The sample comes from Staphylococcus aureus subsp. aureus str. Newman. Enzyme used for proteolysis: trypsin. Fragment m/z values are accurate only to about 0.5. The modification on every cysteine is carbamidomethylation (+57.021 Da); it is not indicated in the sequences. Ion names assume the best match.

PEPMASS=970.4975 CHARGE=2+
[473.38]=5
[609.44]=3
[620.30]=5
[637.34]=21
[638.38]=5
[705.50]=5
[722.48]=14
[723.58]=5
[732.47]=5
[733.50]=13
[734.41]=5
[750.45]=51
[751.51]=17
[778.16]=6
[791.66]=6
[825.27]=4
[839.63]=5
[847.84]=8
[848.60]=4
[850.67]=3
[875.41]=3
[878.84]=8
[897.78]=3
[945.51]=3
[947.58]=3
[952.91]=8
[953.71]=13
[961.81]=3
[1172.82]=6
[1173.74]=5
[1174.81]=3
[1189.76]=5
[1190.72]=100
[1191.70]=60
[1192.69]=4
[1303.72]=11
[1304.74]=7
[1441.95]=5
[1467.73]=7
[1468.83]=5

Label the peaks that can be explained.
y4 (473.38) | y7 (850.67) | y10 (1190.72) | y11 (1303.72) | y13++ (778.16) | y15++ (878.84) | b6 (637.34) | b7 (750.45) | b11 (1189.76) | b13 (1467.73) | y8-NH3 (947.58) | b6-NH3 (620.30) | b7-H2O (732.47) | a6 (609.44) | a7 (722.48) | b7-NH3 or y6-H2O (733.50) | b6 iso1 (638.38) | y10 iso1 (1191.70) | y11 iso1 (1304.74) | b13 iso1 (1468.83)

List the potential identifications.
  ALSNNHIPENVYDNLVK, very strong, 99%

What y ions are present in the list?
y4, y7, y10, y11, y13 and y15.

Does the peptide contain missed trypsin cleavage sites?
The peptide contains none.

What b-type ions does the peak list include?
b6, b7, b11 and b13.

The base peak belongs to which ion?
The peak at m/z 1190.72 is the ion y10, which here means the last 10 residues (PENVYDNLVK), charge 1+.